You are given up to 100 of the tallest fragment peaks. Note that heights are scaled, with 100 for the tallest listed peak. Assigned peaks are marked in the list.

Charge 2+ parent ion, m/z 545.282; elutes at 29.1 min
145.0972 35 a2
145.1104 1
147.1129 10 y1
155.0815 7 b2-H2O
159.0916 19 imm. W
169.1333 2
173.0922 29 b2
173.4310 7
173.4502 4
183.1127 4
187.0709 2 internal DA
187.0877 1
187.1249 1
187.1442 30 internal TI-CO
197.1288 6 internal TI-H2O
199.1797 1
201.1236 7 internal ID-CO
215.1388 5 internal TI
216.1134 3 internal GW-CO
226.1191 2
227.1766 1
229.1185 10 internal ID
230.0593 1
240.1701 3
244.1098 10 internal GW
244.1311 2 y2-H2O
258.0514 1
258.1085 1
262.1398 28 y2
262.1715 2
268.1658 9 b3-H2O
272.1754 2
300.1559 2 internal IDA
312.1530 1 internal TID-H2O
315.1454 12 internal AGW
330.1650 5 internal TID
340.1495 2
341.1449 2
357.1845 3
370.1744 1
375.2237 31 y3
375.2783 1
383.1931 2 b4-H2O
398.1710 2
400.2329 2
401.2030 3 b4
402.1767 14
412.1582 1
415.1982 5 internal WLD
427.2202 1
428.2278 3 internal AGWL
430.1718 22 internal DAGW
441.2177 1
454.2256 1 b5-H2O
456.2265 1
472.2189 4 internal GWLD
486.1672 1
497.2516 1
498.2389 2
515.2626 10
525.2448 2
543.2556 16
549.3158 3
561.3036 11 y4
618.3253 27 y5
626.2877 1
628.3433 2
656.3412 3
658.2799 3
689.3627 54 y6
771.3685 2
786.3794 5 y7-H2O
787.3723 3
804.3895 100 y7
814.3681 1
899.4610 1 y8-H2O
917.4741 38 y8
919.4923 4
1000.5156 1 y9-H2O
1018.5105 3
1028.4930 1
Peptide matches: {"ATIDAGWLDK": 0.99}
Mods: none
Share of listed intensity explained: 81%
Cleavages seen: 8 of 9
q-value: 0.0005
Protein: Electron transfer flavoprotein subunit alpha (etfA3, Q18AQ5)
Protein positions: 244-253
Organism: Clostridioides difficile
Measured neutral mass: 1088.549 Da
Order not fixed by the main ion series: A1-T2

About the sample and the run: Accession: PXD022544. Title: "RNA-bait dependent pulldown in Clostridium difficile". This one is from Clostridioides difficile 630. RNA-binding proteins of Clostridium difficile strain 630 were captured from cell lysate with biotinylated bait RNAs on streptavidin beads and identified by mass spectrometry. Digest: trypsin. Spectra were acquired by HCD fragmentation; the instrument was Orbitrap Fusion.